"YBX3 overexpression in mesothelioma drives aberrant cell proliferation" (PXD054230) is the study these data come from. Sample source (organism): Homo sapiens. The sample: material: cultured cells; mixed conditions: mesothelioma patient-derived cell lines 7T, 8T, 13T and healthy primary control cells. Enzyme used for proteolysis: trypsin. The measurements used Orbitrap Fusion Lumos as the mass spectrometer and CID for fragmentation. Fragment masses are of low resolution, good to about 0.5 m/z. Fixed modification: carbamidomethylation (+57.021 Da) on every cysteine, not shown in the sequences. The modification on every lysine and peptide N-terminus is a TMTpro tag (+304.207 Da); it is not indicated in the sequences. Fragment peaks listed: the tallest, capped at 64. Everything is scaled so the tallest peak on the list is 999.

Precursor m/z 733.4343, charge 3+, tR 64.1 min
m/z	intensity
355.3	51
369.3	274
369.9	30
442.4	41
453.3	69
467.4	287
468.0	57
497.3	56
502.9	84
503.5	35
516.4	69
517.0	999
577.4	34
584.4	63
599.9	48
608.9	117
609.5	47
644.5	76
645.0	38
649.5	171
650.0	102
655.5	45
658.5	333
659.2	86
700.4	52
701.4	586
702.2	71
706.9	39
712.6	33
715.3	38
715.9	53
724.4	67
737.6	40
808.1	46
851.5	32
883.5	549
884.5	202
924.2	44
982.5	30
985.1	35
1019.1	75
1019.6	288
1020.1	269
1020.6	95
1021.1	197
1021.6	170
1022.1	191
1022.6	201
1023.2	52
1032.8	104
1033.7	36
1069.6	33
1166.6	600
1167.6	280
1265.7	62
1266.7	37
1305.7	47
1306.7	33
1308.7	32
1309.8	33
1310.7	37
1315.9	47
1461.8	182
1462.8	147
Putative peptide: KPVVPSVPMASPAPGR (firm)
Mods: only the fixed ones
Monoisotopic mass: 2197.2902 Da
Precursor mass error: -4.2 ppm
Explained intensity: 55%
Bond coverage: 9 of 15
Protein match: Death-inducer obliterator 1 (DIDO1, Q9BTC0)
Residues: 640-655
Protein's organism: Homo sapiens
Observed mass: 2197.281 Da
Order not shown by the fragments: P2-V3, P8-M9, P12-R16
What each peak is: 497.3: y5, 584.4: y6, 655.5: y7, 883.5: y9, 442.4: y9++, 982.5: y10, 1069.6: y11, 1166.6: y12, 1265.7: y13, 1461.8: y15, 737.6: b1, 369.3: b1++, 467.4: b3++, 1032.8: b4, 517.0: b4++, 608.9: b6++, 1315.9: b7, 658.5: b7++, 808.1: b10++, 851.5: b11++, 884.5: y9 iso1, 1033.7: b4 iso1, 1167.6: y12 iso1, 1266.7: y13 iso1, 1462.8: y15 iso1